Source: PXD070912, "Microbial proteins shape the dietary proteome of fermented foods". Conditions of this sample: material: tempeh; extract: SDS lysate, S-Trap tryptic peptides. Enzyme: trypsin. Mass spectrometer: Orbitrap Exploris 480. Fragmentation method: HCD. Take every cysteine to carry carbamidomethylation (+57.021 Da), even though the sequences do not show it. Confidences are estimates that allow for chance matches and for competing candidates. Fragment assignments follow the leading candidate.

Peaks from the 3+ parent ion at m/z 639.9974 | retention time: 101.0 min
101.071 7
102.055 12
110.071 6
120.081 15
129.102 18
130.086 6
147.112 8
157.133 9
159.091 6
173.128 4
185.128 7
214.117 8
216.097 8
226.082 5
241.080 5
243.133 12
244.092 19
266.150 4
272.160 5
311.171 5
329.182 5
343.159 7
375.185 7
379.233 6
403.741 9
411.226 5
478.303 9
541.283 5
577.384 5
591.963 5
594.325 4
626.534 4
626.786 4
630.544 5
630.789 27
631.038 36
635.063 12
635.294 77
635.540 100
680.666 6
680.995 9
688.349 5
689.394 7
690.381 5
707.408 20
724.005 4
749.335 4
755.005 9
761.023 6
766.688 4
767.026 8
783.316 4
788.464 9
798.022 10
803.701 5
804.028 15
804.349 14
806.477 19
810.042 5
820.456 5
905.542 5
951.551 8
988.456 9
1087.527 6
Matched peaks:
y5 541.283
y6 +F 688.349
y9 +NDA 988.456
y10 +V 1087.527
b2 +LA 185.128
b3 +S 272.160
a2 157.133
immonium H 110.071
immonium F 120.081
Proposed peptides:
1) LASLADLFVNDAFGTAHR (confidence 0.90)
PTMs: none
Chemical formula: C86H132N24O26
Intensity explained: 10%
Backbone bonds with an ion: 6 of 17
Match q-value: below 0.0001